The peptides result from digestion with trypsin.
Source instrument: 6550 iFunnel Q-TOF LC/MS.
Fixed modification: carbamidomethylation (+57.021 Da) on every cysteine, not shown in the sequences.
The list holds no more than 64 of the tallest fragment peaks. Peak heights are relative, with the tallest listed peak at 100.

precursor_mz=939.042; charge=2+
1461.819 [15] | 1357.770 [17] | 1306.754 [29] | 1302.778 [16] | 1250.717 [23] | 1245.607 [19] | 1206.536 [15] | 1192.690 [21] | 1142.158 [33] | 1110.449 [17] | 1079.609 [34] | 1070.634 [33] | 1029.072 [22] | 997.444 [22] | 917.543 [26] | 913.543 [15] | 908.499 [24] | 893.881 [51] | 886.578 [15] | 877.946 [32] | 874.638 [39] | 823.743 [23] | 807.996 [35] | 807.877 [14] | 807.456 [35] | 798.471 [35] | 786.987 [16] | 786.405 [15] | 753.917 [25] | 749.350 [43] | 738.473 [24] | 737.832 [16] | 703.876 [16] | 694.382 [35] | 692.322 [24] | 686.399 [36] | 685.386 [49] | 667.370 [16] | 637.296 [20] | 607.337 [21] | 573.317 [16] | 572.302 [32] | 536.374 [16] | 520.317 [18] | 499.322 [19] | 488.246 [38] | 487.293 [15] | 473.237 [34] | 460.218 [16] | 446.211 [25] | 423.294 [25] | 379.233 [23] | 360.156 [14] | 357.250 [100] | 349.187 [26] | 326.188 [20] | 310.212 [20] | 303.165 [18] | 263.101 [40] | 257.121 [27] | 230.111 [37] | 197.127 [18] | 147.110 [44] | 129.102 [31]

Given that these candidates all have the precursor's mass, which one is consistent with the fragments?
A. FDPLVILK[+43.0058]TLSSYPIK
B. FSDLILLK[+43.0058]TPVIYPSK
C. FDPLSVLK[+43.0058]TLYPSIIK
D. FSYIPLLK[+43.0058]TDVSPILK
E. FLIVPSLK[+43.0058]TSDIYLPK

A. Count of matched b and y ions: 18 for A, 3 for B, 5 for C, 1 for D and 4 for E.

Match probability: 85%
Matched peaks: [(129.102, "y1-H2O"), (147.110, "y1"), (263.101, "b2"), (310.212, "internal PLV"), (357.250, "y3"), (360.156, "b3"), (423.294, "internal PLVI"), (473.237, "b4"), (499.322, "internal ILK[+43.0058]T"), (520.317, "y4"), (572.302, "b5"), (607.337, "y5"), (667.370, "b6-H2O"), (685.386, "b6"), (694.382, "y6"), (798.471, "b7"), (807.456, "y7"), (807.996, "y14++"), (908.499, "y8"), (1070.634, "b9"), (1079.609, "y9"), (1192.690, "y10"), (1357.770, "b12")]